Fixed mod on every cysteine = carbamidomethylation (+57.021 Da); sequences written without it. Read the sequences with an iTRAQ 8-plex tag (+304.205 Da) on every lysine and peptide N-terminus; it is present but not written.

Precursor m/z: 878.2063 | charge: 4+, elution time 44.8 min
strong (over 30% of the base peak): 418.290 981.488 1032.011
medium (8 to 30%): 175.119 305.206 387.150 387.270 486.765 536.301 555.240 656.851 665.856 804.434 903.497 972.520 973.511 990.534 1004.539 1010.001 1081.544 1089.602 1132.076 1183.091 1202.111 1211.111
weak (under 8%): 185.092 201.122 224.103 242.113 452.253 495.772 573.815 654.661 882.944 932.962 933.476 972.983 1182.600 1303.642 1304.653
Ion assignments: 175.119 = y1 +R; 387.270 = y3 +VL; 1004.539 = y10; 1303.642 = y13 +PSD; 932.962 = y18(2+); 981.488 = y19(2+) +P; 654.661 = y19(3+); 1032.011 = y20(2+) +T; 1081.544 = y21(2+) +V; 1132.076 = y22(2+) +T; 1182.600 = y23(2+) +T; 1211.111 = y24(2+) +G; 418.290 = b1 +L; 804.434 = b5; 903.497 = b6 +V; 990.534 = b7 +S; 1089.602 = b8 +V; 972.983 = y19-17(2+); 1202.111 = y24-18(2+); 972.520 = b7-18; 185.092 = PS internal; 201.122 = TV internal; 387.150 = PSSD internal; 1304.653 = y13+i
Rank 1: LPSSDVSVGTTVTPTGW(kyn)GRPSDSASGISDVLR
Confidence: very weak
Measured neutral mass: 3508.796 Da

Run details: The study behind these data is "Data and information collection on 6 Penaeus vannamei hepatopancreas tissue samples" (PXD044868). Source organism: Penaeus vannamei. The sample: material: hepatopancreas; treatment: white spot syndrome virus infection; time: 12 h post infection. The protease used was trypsin. MS/MS acquired on Q Exactive HF.